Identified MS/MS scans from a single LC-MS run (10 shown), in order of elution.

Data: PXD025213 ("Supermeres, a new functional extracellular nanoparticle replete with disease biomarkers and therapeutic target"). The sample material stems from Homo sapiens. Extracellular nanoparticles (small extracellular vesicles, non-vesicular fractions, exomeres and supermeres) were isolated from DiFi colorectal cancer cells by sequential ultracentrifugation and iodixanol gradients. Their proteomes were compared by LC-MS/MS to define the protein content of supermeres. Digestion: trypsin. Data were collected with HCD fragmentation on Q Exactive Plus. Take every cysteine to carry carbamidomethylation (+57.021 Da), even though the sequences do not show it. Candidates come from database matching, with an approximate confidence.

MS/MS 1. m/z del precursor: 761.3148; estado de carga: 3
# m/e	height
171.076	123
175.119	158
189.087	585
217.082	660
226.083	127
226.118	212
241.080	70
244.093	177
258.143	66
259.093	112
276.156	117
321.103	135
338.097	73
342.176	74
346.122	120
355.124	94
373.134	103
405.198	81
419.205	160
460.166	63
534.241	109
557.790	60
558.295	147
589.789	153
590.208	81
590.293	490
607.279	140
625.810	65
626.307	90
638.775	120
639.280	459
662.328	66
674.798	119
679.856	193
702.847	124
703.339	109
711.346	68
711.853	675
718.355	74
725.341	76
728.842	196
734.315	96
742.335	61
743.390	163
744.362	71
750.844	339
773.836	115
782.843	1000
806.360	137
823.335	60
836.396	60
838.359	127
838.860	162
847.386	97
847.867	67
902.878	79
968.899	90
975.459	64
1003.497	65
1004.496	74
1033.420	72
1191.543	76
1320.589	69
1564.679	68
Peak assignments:
276.156  y2
405.198  y3
534.241  y4
662.328  y5
975.459  y8
1191.543  y10
1320.589  y11
734.315  y12++
1564.679  y13
782.843  y13++
968.899  y16++
1033.420  y17++
217.082  b2
346.122  b3
460.166  b4
258.143  y2-H2O
750.844  y13-CH4SO++
773.836  y13-H2O++
838.359  y14-H2O++
838.860  y14-NH3++
902.878  y15-H2O++
189.087  a2
355.124  EEN-H2O internal
373.134  EEN internal
590.208  PM(ox)ETD internal
Plausible peptides:
1) SEENEEPM(ox)ETDQNAKEEEK (0.99)
Explained intensity: 44%
Precursor neutral mass: 2280.923 Da

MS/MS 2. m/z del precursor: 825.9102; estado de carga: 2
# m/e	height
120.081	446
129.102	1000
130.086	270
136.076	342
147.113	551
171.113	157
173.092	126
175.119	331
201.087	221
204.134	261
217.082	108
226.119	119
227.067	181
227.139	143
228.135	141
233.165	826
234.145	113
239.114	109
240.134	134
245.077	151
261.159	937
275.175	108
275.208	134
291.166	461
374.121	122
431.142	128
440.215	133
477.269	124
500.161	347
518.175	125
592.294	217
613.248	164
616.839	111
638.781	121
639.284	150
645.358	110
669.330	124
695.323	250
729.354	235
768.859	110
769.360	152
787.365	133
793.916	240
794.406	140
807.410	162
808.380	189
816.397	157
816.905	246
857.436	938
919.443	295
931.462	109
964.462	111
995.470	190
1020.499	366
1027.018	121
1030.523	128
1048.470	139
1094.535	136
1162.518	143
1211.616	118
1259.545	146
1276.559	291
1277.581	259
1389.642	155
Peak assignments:
147.113  y1
787.365  y7
995.470  y9
1094.535  y10
669.330  y13++
201.087  b2
129.102  y1-H2O
130.086  y1-NH3
769.360  y7-H2O
931.462  y9-CH4SO
440.215  b5-H2O
173.092  a2
793.916  prec-CH4SO++
816.905  prec-H2O++
120.081  imm F
Plausible peptides:
1) EALGSVVAHSTFSAM(ox)K (0.90)
Explained intensity: 27%
Precursor neutral mass: 1649.806 Da

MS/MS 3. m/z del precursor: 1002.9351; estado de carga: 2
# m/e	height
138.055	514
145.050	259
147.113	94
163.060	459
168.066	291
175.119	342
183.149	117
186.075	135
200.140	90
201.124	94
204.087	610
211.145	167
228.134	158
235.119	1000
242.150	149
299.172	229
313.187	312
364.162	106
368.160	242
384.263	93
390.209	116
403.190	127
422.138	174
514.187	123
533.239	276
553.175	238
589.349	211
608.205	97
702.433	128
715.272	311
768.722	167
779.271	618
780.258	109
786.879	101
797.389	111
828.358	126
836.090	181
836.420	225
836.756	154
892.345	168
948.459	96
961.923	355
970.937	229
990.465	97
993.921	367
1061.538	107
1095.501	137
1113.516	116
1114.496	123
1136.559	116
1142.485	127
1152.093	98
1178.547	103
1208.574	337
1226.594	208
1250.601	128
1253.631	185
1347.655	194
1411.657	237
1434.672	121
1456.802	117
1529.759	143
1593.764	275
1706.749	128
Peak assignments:
175.119  y1
1136.559  y9
1250.601  y10
422.138  b3
608.205  b5
970.937  prec-CH4SO++
Plausible peptides:
1) (pyro)-QYM(ox)EGFNDELEAFKER (0.90)
Explained intensity: 8%
Precursor neutral mass: 2003.856 Da
Probably co-isolated: AIGAVPLIQGEYM(ox)IPCEK (2+, m/z 1003.01): y1 147.113, b3 242.150, b4 313.187, y4 533.239, y9 1142.485, y13 1593.764

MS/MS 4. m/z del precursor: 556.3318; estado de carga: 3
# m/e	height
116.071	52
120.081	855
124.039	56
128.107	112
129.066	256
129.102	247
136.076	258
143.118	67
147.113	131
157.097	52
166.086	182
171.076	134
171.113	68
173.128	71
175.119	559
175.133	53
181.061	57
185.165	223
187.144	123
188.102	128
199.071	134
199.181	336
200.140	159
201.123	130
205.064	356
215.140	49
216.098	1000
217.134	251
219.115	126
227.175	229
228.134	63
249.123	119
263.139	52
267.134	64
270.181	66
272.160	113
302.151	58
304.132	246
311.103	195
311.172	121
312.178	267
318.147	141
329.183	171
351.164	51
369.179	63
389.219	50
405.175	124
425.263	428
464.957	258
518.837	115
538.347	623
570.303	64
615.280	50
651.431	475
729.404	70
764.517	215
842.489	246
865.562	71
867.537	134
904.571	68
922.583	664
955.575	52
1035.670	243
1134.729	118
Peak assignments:
175.119  y1
312.178  y2
425.263  y3
538.347  y4
651.431  y5
764.517  y6
865.562  y7
922.583  y8
1035.670  y9
1134.729  y10
216.098  b2
329.183  b3
904.571  y8-H2O
199.071  b2-NH3
311.172  b3-H2O
369.179  b4-NH3
615.280  b6-NH3
188.102  a2
143.118  LG-CO internal
171.113  LG internal
187.144  TL-CO internal
199.181  LI-CO internal
200.140  NL-CO internal
205.064  GM(ox) internal
215.140  TL internal
227.175  LI internal
228.134  NL internal
270.181  VLG internal
272.160  LGT internal
304.132  GM(ox)V internal
318.147  LGM(ox) internal
Plausible peptides:
1) TNLGM(ox)VLGTLILLHR (0.99)
Explained intensity: 60%
Precursor neutral mass: 1665.974 Da

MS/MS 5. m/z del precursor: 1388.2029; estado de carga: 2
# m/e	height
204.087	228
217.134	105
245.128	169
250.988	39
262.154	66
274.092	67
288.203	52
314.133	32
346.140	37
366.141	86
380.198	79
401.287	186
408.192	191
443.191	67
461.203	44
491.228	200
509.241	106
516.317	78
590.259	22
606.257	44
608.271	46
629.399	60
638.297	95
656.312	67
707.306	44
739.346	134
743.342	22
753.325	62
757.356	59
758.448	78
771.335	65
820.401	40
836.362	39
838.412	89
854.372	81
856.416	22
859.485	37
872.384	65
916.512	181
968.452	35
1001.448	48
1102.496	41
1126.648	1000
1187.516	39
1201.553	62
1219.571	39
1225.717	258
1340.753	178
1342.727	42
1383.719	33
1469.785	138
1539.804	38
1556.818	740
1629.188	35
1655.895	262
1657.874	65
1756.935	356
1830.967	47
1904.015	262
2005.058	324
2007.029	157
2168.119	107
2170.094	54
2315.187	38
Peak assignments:
288.203  y2
401.287  y3
516.317  y4
629.399  y5
758.448  y6
859.485  y7
916.512  y8
1126.648  y10
1225.717  y11
1340.753  y12
1469.785  y13
1556.818  y14
1655.895  y15
1756.935  y16
1904.015  y17
2005.058  y18
2168.119  y19
2315.187  y20
461.203  b4
608.271  b5
771.335  b6
872.384  b7
1219.571  b10
1539.804  y14-NH3
346.140  b3-H2O
443.191  b4-H2O
590.259  b5-H2O
753.325  b6-H2O
854.372  b7-H2O
1001.448  b8-H2O
1102.496  b9-H2O
1201.553  b10-H2O
743.342  a6
217.134  PF-CO internal
245.128  PF internal
314.133  SEP internal
408.192  PFY internal
509.241  PFYT internal
656.312  PFYTF internal
757.356  PFYTFT internal
Plausible peptides:
1) FSEPFYTFTVSEDVPIGTEIDLIR (0.99)
Explained intensity: 77%
Precursor neutral mass: 2774.391 Da

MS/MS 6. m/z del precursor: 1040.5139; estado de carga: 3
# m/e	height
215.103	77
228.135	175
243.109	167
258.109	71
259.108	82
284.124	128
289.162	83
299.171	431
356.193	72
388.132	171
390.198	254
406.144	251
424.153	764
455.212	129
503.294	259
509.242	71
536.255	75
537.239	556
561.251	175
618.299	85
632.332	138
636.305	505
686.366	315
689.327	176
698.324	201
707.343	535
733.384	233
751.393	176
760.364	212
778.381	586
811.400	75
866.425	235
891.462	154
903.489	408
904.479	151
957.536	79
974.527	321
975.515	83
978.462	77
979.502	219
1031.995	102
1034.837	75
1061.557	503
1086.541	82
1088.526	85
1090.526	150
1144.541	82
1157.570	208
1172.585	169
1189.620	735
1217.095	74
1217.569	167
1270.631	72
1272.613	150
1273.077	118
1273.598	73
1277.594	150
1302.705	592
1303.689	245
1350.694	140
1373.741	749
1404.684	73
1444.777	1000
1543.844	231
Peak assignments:
698.324  y5
811.400  y6
1086.541  y8
1157.570  y9
1270.631  y10
1088.526  y19++
1217.095  y21++
299.171  b3
1272.613  y22-NH3++
1034.837  prec-NH3+++
Plausible peptides:
1) GIQFLQEQGM(ox)LGTSVEDIAQFLHQEER (0.90)
Explained intensity: 10%
Precursor neutral mass: 3118.520 Da

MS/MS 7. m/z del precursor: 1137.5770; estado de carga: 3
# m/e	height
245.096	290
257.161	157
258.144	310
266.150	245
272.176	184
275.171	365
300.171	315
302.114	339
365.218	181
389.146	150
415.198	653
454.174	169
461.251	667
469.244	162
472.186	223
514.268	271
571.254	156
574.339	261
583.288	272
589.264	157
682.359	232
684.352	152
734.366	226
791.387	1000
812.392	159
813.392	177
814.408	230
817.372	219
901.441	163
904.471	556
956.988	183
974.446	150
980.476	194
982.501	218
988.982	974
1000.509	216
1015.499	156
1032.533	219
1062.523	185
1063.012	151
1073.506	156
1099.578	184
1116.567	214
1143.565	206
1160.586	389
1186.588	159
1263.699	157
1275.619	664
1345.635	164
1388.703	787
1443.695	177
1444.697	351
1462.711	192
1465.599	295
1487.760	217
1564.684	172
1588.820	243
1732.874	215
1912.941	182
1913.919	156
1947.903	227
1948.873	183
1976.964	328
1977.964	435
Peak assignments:
275.171  y2
461.251  y3
574.339  y4
734.366  y5
791.387  y6
904.471  y7
1032.533  y8
1160.586  y9
1275.619  y10
1388.703  y11
1487.760  y12
1588.820  y13
1732.874  y15
1976.964  y17
988.982  y17++
1062.523  y18++
300.171  b2
415.198  b3
514.268  b4
814.408  b7
901.441  b8
1000.509  b9
1099.578  b10
257.161  y2-H2O
258.144  y2-NH3
1015.499  y8-NH3
1143.565  y9-NH3
956.988  y17-CH4SO++
980.476  y17-NH3++
583.288  b5-H2O
682.359  b6-H2O
982.501  b9-H2O
272.176  a2
245.096  PM(ox) internal
302.114  WD internal
589.264  PM(ox)GSTV internal
1977.964  y17 isotope
Plausible peptides:
1) IWDVSVNSVVSTFPM(ox)GSTVLDQQLGCLWQK (0.90)
Explained intensity: 71%
Precursor neutral mass: 3409.709 Da

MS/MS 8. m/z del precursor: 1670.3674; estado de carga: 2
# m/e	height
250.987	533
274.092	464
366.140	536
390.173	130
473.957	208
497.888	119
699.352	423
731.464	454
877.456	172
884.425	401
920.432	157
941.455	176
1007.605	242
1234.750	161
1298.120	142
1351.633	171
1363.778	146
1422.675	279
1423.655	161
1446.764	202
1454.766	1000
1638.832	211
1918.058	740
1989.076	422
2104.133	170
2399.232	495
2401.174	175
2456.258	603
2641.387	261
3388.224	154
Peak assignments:
731.464  y7
1007.605  y9
1234.750  y11
1363.778  y12
1918.058  y18
1989.076  y19
2104.133  y20
2399.232  y23
2456.258  y24
2641.387  y26
1454.766  y29++
699.352  b8
884.425  b10
941.455  b11
1351.633  b15
1422.675  b16
877.456  b11-CH4SO
Plausible peptides:
1) LGGGM(ox)PGLGQGPPTDAPAVDTAEQVYISSLALLK (0.90)
Explained intensity: 66%
Precursor neutral mass: 3338.720 Da

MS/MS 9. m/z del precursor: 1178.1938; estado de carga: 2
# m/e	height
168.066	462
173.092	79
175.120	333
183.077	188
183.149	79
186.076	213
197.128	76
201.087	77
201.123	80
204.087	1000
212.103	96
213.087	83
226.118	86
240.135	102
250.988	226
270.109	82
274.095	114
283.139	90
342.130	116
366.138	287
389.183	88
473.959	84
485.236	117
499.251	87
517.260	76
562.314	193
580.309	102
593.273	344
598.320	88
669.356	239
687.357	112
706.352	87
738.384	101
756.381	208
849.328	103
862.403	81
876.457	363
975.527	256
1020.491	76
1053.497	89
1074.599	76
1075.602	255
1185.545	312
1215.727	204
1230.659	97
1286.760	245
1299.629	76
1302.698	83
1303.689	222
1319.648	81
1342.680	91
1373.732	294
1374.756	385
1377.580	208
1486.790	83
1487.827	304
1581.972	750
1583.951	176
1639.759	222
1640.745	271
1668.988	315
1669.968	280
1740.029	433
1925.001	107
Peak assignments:
562.314  y5
1215.727  y12
1286.760  y13
1581.972  y16
1668.988  y17
1740.029  y18
517.260  b6
687.357  b8
499.251  b6-H2O
598.320  b7-H2O
669.356  b8-H2O
756.381  b9-H2O
Plausible peptides:
1) ALSGTSVASPVVAGAVTLLVSTVQK (0.90)
Explained intensity: 24%
Precursor neutral mass: 2354.373 Da

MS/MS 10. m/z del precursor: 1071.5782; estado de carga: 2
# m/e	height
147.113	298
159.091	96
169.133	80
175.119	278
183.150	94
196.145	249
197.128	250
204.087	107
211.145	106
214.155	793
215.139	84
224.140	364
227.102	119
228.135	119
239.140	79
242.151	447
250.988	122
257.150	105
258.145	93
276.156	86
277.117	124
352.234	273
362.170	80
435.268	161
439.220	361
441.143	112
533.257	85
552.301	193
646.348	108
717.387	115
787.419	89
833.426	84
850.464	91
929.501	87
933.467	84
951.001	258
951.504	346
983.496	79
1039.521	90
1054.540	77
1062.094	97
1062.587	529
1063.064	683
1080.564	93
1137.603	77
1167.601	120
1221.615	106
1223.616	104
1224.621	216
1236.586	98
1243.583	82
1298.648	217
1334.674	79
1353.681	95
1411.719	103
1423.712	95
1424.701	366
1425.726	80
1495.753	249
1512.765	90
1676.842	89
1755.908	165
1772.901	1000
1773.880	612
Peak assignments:
147.113  y1
276.156  y2
439.220  y3
552.301  y4
850.464  y7
1080.564  y9
1167.601  y10
1298.648  y11
1411.719  y12
1512.765  y13
1772.901  y15
951.001  y16++
242.151  b2
258.145  y2-H2O
833.426  y7-NH3
1495.753  y13-NH3
224.140  b2-H2O
352.234  b3-H2O
787.419  b14-NH3++
214.155  a2
1063.064  prec-NH3++
197.128  TL-H2O internal
215.139  TL internal
228.135  NL internal
362.170  PYT internal
951.504  y16++ isotope
Plausible peptides:
1) QIKPYTLMSMVANLLYEK (0.99)
Explained intensity: 56%
Precursor neutral mass: 2141.142 Da